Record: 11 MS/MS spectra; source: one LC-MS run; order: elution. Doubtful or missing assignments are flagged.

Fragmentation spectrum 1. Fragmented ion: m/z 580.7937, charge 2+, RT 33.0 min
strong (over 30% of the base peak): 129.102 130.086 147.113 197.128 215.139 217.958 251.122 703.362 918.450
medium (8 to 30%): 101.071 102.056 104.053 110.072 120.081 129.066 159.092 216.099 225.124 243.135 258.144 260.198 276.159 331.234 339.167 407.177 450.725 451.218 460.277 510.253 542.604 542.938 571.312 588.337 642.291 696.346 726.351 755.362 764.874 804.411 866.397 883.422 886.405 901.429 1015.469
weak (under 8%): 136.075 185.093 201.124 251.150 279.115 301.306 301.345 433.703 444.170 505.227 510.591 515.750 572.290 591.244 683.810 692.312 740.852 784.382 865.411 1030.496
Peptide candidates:
1) EINTN[Deamidated]QEALK | secure
Mods: deamidation on N5
Backbone bonds with an ion: 8 of 9
Peak identities: 215.139 a2, 147.113 y1, 918.450 y8, 129.102 y1-H2O, 703.362 y6, 130.086 y1-NH3, 804.411 y7, 450.725 y8-H2O^2, 901.429 y8-NH3, 588.337 y5, 225.124 b2-H2O, 101.071 imm(Q), 216.099 internal-NT, 260.198 y2, 102.056 a1, 339.167 b3-H2O, 331.234 y3, 451.218 y8-NH3^2, 243.135 b2, 571.312 y5-NH3, 460.277 y4, 444.170 internal-N[Deamidated]QEA

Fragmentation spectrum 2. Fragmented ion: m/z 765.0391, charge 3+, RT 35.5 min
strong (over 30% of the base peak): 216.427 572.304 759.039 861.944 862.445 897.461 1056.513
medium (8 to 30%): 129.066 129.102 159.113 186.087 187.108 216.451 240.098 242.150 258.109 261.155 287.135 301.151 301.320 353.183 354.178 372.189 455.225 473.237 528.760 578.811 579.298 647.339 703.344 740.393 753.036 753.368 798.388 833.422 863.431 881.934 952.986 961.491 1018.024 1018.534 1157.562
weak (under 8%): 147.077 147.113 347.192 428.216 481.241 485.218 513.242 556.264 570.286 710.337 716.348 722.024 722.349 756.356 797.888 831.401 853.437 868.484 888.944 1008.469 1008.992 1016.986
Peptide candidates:
1) EPIVEVRTEEERTPN[Deamidated]HDGGK | uncertain
Peak identities: 759.039 prec-H2O^3, 833.422 b14^2, 187.108 y2-NH3, 261.155 y3, 881.934 b15-H2O^2, 129.102 y1-H2O, 1008.469 b17-NH3^2, 722.024 y19^3, 556.264 y10^2, 513.242 y5, 1016.986 b17^2, 147.113 y1

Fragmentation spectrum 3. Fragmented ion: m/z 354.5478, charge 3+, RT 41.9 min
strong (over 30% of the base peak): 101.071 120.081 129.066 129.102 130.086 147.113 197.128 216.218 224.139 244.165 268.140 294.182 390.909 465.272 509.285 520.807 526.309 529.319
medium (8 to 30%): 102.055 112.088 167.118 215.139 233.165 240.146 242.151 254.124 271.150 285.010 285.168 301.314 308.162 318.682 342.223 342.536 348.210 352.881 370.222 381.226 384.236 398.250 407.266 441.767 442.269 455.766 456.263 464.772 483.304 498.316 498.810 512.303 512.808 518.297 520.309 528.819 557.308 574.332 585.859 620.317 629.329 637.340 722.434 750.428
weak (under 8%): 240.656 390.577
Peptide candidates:
1) QRLQQLFK via the M+1 peak | secure
Mods: none
Backbone bonds with an ion: 6 of 7
Peak identities: 129.102 y1-H2O, 147.113 y1, 120.081 imm(F), 130.086 y1-NH3, 268.140 b2-NH3, 294.182 y2, 526.309 b4, 101.071 a1, 509.285 b4-NH3, 637.340 b5-NH3, 398.250 b3, 381.226 b3-NH3, 518.297 y4-NH3, 407.266 y3, 318.682 b5-H2O^2, 750.428 b6-NH3, 112.088 imm(R-NH3), 285.168 b2, 348.210 prec-H2O^3, 498.316 a4

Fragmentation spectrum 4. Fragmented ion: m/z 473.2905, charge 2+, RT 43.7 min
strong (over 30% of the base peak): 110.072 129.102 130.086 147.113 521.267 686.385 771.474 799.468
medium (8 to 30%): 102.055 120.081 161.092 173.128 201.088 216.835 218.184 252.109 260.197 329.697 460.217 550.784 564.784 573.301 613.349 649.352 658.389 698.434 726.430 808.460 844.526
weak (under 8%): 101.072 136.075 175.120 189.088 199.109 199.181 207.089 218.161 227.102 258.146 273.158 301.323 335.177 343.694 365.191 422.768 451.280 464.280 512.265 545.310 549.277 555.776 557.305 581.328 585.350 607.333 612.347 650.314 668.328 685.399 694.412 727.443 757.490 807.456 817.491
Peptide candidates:
1) TSDRLLIK | secure
Mods: none
Backbone bonds with an ion: 6 of 7
Peptide ends: one end was not made by the enzyme
Peak identities: 147.113 y1, 686.385 b6, 130.086 y1-NH3, 129.102 y1-H2O, 799.468 b7, 771.474 a7, 658.389 a6, 573.301 b5, 260.197 y2, 460.217 b4, 844.526 y7, 161.092 a2, 757.490 y6, 343.694 b6^2, 189.088 b2, 422.768 y7^2, 464.280 prec-H2O^2

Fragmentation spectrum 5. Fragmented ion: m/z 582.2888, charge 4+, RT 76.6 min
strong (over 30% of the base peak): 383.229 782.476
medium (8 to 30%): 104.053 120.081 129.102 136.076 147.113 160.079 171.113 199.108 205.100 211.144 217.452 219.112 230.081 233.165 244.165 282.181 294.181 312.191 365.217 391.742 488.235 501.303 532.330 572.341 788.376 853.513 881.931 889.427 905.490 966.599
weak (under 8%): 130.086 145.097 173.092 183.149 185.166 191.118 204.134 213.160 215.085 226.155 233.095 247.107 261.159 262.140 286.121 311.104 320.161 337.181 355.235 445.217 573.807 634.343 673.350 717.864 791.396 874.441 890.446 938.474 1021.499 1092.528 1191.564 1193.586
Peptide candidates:
1) MTAFIVERDFGGITN[Deamidated]GKPEDK | probable
Mods: deamidation on N15
Backbone bonds with an ion: 9 of 20
Peak identities: 120.081 imm(F), 488.235 y4, 104.053 imm(M), 129.102 y1-H2O, 147.113 y1, 889.427 y8, 205.100 a2, 788.376 y7, 881.931 y16^2, 215.085 b2-H2O, 233.095 b2, 262.140 y2, 130.086 y1-NH3, 673.350 y6, 445.217 y8^2, 938.474 y17^2, 286.121 b3-H2O, 337.181 y6^2, 320.161 internal-TAF

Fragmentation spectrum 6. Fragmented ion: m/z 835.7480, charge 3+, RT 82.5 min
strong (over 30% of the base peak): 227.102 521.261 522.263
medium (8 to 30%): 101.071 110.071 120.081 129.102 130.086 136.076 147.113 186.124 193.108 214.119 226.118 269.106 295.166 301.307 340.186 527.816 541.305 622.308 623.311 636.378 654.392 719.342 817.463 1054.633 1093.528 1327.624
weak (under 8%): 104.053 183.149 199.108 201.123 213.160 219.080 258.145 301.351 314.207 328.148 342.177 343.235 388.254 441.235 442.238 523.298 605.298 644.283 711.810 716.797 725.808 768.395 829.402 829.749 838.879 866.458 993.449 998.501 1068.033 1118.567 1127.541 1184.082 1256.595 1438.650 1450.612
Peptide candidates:
1) HMTPDRAFEDSYPQLQSIIQK via the M+1 peak | probable
Mods: none
Backbone bonds with an ion: 7 of 20
Peak identities: 110.071 imm(H), 147.113 y1, 1054.633 y9, 136.076 imm(Y), 269.106 b2, 129.102 y1-H2O, 527.816 y9^2, 120.081 imm(F), 101.071 imm(Q), 130.086 y1-NH3, 1118.567 y19^2, 993.449 b17-H2O^2, 829.402 prec-H2O^3, 644.283 b11^2, 104.053 imm(M), 258.145 y2-NH3, 1068.033 y18^2, 716.797 b12-H2O^2, 1450.612 b12, 829.749 prec-NH3^3, 314.207 internal-SII, 388.254 y3, 725.808 b12^2, 1184.082 y20^2

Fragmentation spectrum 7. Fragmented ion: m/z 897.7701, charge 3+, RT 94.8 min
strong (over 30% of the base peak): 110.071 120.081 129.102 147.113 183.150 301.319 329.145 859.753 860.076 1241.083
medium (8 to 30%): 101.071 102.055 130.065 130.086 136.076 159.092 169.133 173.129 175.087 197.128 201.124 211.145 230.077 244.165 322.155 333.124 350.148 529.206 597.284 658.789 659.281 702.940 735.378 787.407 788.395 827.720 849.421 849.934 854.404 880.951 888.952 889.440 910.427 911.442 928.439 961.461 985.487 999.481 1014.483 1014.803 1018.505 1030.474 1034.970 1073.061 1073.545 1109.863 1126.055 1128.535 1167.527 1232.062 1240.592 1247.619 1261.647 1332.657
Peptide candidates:
1) IPPDCTTELNHHAYLFLQSTFDK via the M+1 peak | favoured
Peak identities: 1241.083 y21^2+i, 120.081 imm(F), 183.150 a2, 110.071 imm(H), 129.102 y1-H2O, 147.113 y1, 136.076 imm(Y), 1240.592 y21^2, 211.145 b2, 130.086 y1-NH3, 1232.062 y21-NH3^2, 1332.657 y11, 102.055 imm(E), 735.378 y12^2, 101.071 imm(Q), 597.284 y5, 1261.647 y10, 985.487 y8

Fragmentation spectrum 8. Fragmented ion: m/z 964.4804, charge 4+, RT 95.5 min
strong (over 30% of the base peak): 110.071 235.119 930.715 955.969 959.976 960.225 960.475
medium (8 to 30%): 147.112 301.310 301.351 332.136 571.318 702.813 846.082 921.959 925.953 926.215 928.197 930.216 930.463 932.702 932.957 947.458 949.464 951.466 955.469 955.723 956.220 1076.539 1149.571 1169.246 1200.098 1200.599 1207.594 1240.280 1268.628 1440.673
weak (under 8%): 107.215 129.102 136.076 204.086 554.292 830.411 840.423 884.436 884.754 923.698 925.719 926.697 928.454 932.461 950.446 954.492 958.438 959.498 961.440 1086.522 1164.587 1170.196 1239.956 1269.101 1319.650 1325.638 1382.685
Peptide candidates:
1) HPN[Deamidated]GTQETILLNHTFNETQIEWFRAGSALNRMK | favoured
Peak identities: 960.475 prec-NH3^4+i, 960.225 prec-NH3^4, 959.976 prec-H2O^4, 235.119 b2, 110.071 imm(H), 1200.599 y20^2+i, 930.463 y9-NH3, 1149.571 y19^2, 1240.280 y32^3+i, 1200.098 y20^2, 1207.594 y31^3, 332.136 b3-H2O, 930.216 y32^4, 846.082 y21^3, 1268.628 y21^2, 147.112 y1, 1169.246 y30^3, 1239.956 y32^3, 954.492 y16^2, 959.498 y24^3, 1319.650 b12, 204.086 b4^2, 961.440 b9-H2O, 1325.638 y22^2, 129.102 y1-H2O

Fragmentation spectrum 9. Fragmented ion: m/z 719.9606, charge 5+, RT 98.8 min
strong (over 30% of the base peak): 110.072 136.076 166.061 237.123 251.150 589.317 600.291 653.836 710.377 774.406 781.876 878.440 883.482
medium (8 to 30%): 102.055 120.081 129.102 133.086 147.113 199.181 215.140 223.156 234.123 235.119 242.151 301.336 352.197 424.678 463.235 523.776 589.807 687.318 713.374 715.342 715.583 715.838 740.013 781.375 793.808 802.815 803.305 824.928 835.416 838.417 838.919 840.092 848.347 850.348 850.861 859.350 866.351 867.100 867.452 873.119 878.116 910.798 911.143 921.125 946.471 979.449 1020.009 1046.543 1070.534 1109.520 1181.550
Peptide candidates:
1) HPN[Deamidated]GTQETILLNHTFNETQIEWFRAGSALNR | favoured
Peak identities: 710.377 y12^2, 653.836 y11^2, 589.317 y10^2, 774.406 y13^2, 110.072 imm(H), 120.081 imm(F), 873.119 y22^3, 824.928 y14^2, 235.119 b2, 1070.534 y18^2, 424.678 b8-H2O^2, 910.798 y23^3, 866.351 b8, 102.055 imm(E), 1020.009 y17^2, 848.347 b8-H2O, 946.471 y16^2, 835.416 y21^3, 979.449 b9

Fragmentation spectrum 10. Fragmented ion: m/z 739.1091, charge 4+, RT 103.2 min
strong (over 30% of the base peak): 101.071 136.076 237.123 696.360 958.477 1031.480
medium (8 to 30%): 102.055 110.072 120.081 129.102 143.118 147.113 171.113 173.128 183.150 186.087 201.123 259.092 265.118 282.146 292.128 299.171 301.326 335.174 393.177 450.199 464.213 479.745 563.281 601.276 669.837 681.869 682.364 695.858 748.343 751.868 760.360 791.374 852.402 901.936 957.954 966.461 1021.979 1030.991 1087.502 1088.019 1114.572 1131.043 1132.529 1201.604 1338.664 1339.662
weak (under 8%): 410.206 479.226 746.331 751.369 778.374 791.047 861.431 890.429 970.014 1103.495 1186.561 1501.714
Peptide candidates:
1) TYQGLQSLEEVCVYHSGVPIFHEGMK via the M+2 peak | secure
Mods: none
Backbone bonds with an ion: 21 of 25
Peak identities: 237.123 a2, 958.477 y8, 101.071 imm(Q), 136.076 imm(Y), 1030.991 y18^2, 748.343 y6, 479.745 y8^2, 265.118 b2, 852.402 y15^2, 1201.604 y11, 966.461 y17^2, 173.128 internal-SL-CO, 110.072 imm(H), 901.936 y16^2, 201.123 internal-SL, 299.171 internal-QGL, 1131.043 y20^2, 143.118 internal-GL-CO, 669.837 y12^2, 102.055 imm(E), 601.276 y5, 147.113 y1, 120.081 imm(F), 1114.572 y10, 335.174 y3, 292.128 internal-YQ, 464.213 y4, 1132.529 b10-NH3, 129.102 y1-H2O, 186.087 internal-QG, 1021.979 y18-H2O^2, 1339.662 y12+i, 450.199 b4, 760.360 b7-H2O, 1338.664 y12, 171.113 internal-GL, 393.177 b3, 751.868 y13^2+i, 957.954 y17-NH3^2, 563.281 b5, 259.092 internal-EE, 778.374 b7, 1501.714 y13, 751.369 y13^2, 861.431 y7, 1186.561 y21-NH3^2

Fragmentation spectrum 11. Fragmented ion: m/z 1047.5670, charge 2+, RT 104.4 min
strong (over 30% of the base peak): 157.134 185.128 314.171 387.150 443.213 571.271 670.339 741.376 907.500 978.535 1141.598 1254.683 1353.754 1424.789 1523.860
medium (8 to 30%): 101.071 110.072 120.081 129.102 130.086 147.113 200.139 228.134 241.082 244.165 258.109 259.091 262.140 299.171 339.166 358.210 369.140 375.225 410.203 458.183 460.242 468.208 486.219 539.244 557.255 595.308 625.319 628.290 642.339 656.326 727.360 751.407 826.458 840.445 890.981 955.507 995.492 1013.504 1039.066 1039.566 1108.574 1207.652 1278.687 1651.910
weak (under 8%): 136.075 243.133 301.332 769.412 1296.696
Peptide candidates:
1) AIEEQVAVIYAGVRGYLDK | secure
Mods: none
Backbone bonds with an ion: 15 of 18
Peptide ends: one end was not made by the enzyme
Peak identities: 1424.789 y13, 1254.683 y11, 1141.598 y10, 1353.754 y12, 185.128 b2, 157.134 a2, 741.376 b7, 670.339 b6, 571.271 b5, 978.535 y9, 907.500 y8, 387.150 internal-EEQ, 443.213 b4, 314.171 b3, 1523.860 y14, 369.140 internal-EEQ-H2O, 840.445 b8, 147.113 y1, 259.091 internal-EE, 262.140 y2, 241.082 internal-EE-H2O, 129.102 y1-H2O, 258.109 internal-EQ, 955.507 y17^2, 751.407 y6, 890.981 y16^2, 130.086 y1-NH3, 595.308 y5, 1651.910 y15, 826.458 y15^2, 228.134 internal-QV, 486.219 internal-EEQV, 375.225 y3, 200.139 internal-QV-CO, 101.071 imm(Q), 299.171 internal-QVA, 136.075 imm(Y), 243.133 internal-IE

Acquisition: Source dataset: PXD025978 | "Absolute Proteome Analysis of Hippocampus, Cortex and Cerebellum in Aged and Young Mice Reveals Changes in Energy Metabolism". Sample source (organism): Mus musculus. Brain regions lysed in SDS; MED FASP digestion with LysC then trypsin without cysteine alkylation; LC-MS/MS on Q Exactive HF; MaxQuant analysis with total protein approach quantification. Sample conditions: strain: C57BL/10J; extract: SDS lysate, MED FASP LysC and trypsin digest. The protease here was trypsin. Note that the data were acquired on Q Exactive HF with HCD fragmentation.